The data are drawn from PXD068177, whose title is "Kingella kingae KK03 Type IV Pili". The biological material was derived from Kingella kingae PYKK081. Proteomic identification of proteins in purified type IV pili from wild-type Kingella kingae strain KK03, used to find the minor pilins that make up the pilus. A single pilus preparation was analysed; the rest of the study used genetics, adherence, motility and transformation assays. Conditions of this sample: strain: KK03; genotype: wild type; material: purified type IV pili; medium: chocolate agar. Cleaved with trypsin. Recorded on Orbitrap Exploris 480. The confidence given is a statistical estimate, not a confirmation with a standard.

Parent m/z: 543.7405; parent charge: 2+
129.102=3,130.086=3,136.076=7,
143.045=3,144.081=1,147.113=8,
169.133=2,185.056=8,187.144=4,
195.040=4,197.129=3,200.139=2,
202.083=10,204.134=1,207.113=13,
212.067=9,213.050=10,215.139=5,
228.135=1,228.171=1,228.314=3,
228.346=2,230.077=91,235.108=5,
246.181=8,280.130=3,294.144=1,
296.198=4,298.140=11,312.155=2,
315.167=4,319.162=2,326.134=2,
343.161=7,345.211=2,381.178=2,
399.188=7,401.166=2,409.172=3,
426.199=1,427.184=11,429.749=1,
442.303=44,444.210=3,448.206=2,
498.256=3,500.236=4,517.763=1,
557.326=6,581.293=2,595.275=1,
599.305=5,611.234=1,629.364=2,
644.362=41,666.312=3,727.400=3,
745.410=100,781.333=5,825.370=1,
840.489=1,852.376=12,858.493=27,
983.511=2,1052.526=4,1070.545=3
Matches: {"AYADAFEDGK": "90%"}
Modifications: none
Molecular formula: C48H67N11O18
Precursor neutral mass: 1085.466 Da
Residues whose order the peaks leave open: A1-Y2
Peak identities: 207.113 (a2) | 852.376 (y8) | 298.140 (y5^2+) | 147.113 (y1) | 136.076 (imm. Y) | 235.108 (b2) | 781.333 (y7) | 130.086 (y1-NH3) | 666.312 (y6) | 129.102 (y1-H2O) | 448.206 (y4) | 319.162 (y3) | 204.134 (y2) | 595.275 (y5)
Probable co-eluting peptide: DNITSDPVVK (2+), giving 230.077 (b2) | 246.181 (y2) | 343.161 (b3) | 442.303 (y4) | 444.210 (b4) | 557.326 (y5) | 644.362 (y6) | 745.410 (y7) | 858.493 (y8)